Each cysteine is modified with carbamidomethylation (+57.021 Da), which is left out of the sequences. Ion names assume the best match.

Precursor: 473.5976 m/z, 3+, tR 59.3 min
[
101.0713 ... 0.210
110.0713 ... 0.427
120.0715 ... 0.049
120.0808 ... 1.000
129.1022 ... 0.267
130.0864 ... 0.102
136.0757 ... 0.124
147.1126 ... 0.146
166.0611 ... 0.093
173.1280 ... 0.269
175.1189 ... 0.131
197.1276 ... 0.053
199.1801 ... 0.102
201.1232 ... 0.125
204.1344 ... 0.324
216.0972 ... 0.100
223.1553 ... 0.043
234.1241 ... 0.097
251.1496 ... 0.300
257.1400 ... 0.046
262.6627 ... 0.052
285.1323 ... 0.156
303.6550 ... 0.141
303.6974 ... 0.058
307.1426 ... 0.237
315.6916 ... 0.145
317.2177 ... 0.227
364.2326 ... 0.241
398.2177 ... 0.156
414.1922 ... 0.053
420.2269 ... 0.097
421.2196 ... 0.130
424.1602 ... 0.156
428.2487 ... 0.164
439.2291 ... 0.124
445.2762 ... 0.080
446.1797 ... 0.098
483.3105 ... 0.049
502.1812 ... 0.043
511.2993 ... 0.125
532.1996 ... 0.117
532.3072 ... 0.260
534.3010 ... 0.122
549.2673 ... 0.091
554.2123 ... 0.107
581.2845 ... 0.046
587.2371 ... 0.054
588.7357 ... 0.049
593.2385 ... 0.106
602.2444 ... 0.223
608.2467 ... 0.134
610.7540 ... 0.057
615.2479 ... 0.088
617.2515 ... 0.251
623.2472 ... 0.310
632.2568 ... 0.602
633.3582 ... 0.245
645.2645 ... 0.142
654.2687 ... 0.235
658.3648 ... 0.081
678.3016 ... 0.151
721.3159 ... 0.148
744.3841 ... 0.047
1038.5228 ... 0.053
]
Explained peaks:
mz,ion
147.1126,y1 +K
204.1344,y2 +G
317.2177,y3 +L
445.2762,y4 +Q
532.3072,y5 +S
633.3582,y6 +T
364.2326,b3 +ILH
511.2993,b4 +F
658.3648,b5 +F
129.1022,y1-H2O
130.0864,y1-NH3
428.2487,y4-NH3
744.3841,y7-NH3
1038.5228,y9-NH3
199.1801,a2
483.3105,a4
398.2177,int LHF
101.0713,imm. Q
110.0713,imm. H
120.0808,imm. F
What it could be:
1. ILHFFQTSQLGK	fairly high
Mods: none
Elemental formula: C67H103N17O17
Calculated monoisotopic mass: 1417.7718 Da
Explained intensity: 42%
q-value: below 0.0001
Protein: ATP-dependent helicase/nuclease subunit A (addA, Q8DT76)
Protein positions: 1100-1111
Probable co-eluting peptide: SLHTLFGDELCK, 3+, precursor 473.90. Ions: b2 201.1232, y2 307.1426, y3 420.2269, b4 439.2291, y4 549.2673, y6 721.3159

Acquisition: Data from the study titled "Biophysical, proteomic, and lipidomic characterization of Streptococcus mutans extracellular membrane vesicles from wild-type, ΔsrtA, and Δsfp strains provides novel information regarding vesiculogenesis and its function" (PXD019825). The sample was sourced from Streptococcus mutans serotype C. Sample details: material: cytoplasmic membrane; medium: Terleckyj defined medium; genotype: wild type. Peptides were generated by digestion with trypsin. What were the spectra measured on? Q Exactive HF.